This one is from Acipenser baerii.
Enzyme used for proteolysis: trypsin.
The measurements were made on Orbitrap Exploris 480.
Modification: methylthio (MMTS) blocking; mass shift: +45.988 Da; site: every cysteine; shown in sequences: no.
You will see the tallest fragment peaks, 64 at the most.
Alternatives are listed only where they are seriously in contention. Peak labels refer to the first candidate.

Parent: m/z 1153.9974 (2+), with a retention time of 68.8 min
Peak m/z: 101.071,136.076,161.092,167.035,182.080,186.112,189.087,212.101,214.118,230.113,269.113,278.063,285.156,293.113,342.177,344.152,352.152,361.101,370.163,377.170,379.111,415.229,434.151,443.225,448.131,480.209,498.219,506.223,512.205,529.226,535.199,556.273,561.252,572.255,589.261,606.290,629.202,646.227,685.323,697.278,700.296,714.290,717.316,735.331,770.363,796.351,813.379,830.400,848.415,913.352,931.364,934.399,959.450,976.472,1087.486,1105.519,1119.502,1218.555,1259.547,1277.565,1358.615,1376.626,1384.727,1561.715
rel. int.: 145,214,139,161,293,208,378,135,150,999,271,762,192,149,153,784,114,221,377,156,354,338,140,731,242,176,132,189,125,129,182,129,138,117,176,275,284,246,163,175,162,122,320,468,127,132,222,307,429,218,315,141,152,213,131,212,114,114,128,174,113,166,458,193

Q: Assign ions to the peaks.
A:
182.080,y1 +Y
269.113,y2 +S
370.163,y3 +T
498.219,y4 +Q
931.364,y8
230.113,b2 +TQ
443.225,b4 +NV
606.290,b5 +Y
735.331,b6 +E
848.415,b7 +L
976.472,b8 +Q
1105.519,b9 +E
1277.565,b11 +DG
1376.626,b12 +V
1561.715,b14 +QG
352.152,y3-H2O
480.209,y4-H2O
629.202,y5-H2O
913.352,y8-H2O
212.101,b2-H2O
589.261,b5-NH3
717.316,b6-H2O
830.400,b7-H2O
959.450,b8-NH3
1259.547,b11-H2O
1358.615,b12-H2O
415.229,a4
161.092,int. TS-CO
189.087,int. TS
214.118,int. NV
278.063,int. CQ
285.156,int. GVQ
293.113,int. YE
342.177,int. QNV
361.101,int. CQT-H2O
379.111,int. CQT
434.151,int. QGVC
506.223,int. NVYE
101.071,imm Q
136.076,imm Y

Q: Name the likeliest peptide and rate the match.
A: TQNVYELQEDGVQGVCQTSY
Certainty: 99%

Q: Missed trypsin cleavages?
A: It has none.

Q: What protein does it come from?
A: Guanylate cyclase (EOD39_8564, A0A662YZ26, Acipenser ruthenus), residues 1428 to 1447.